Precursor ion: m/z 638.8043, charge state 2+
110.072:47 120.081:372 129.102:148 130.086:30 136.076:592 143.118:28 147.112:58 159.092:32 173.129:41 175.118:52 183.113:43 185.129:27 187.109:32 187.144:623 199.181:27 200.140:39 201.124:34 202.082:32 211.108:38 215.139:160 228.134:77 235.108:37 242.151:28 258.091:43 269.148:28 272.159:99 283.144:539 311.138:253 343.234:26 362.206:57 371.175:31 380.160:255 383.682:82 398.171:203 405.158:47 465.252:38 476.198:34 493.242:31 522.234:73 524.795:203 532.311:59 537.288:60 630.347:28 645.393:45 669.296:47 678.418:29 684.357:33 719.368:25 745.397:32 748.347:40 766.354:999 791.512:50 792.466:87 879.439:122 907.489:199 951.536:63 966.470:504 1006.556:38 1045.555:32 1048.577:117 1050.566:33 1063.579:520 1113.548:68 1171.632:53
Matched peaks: 147.112 y1 +K, 362.206 y4 +AGS, 522.234 y5 +C(+57.02), 669.296 y6 +F, 766.354 y7 +P, 383.682 y7^2, 879.439 y8 +L, 966.470 y9 +S, 1113.548 y10 +F, 311.138 b2 +YF, 398.171 b3 +S, 129.102 y1-18, 130.086 y1-17, 748.347 y7-18, 380.160 b3-18, 493.242 b4-18, 283.144 a2, 173.129 int SL-28, 183.113 int SL-18, 201.124 int SL, 235.108 int FS, 405.158 int PFC(+57.02), 476.198 int PFC(+57.02)A, 120.081 imm(F), 136.076 imm(Y)
Proposed peptide: YFSLPFC(+57.02)AGSK
Match confidence: 0.99
Also possible: none in contention
Mods: carbamidomethylation on C7; Calculated monoisotopic mass: 1275.5958 Da; Share of listed intensity explained: 59%; Bond coverage: 8 of 10; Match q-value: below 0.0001
Probably co-isolated: TIGVDFINVATK, charge 2, m/z 639.36; its peaks: 215.139 b2, 272.159 b3, 532.311 y5, 645.393 y6, 792.466 y7, 907.489 y8, 1006.556 y9, 1063.579 y10

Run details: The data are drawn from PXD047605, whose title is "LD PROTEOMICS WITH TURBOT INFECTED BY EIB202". Organism of origin: Scophthalmus maximus. The sample: material: liver lipid droplets; time: 48 hours post-injection; treatment: PBS injection (control). Cleavage enzyme: trypsin. Mass spectrometer Q Exactive HF, fragmentation HCD.